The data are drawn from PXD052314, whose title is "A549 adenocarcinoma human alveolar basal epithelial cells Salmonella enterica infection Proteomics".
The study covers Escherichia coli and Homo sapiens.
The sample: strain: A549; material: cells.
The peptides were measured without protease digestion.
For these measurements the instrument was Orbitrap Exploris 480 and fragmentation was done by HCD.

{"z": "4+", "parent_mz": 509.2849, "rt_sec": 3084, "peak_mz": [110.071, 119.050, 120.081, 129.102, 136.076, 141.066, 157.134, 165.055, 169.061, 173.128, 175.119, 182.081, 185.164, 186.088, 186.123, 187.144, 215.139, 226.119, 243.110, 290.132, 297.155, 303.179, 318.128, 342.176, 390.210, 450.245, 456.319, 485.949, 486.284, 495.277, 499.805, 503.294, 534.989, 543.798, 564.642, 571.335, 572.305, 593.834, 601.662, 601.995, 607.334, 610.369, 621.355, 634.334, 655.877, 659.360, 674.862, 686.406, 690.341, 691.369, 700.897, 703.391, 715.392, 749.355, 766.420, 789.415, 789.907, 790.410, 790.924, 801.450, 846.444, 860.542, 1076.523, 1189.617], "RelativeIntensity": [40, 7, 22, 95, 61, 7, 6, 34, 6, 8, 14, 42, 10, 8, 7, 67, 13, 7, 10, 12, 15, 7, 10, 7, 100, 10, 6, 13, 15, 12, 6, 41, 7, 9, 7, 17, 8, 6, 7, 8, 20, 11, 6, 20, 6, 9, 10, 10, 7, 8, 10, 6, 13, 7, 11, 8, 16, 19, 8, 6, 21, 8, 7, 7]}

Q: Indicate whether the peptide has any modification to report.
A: None to report.

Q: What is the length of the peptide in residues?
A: The peptide is 17 residues long.

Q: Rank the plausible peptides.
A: TLKLTEPRKAFDMISQR, very high, 99%

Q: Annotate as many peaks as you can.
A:
- y1, 175.119
- y2, 303.179
- y3, 390.210
- y4, 503.294
- y5, 634.334
- y6, 749.355
- y11(2+), 674.862
- y11(3+), 450.245
- y13(2+), 789.907
- y14(2+), 846.444
- y15(3+), 607.334
- b2, 215.139
- b4, 456.319
- b6, 686.406
- b12(2+), 700.897
- b13(2+), 766.420
- a2, 187.144
- PRKAFD internal, 715.392
- imm(F), 120.081
- y13(2+)+i, 790.410

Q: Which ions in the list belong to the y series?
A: y1, y2, y3, y4, y5, y6, y11, y13, y14 and y15.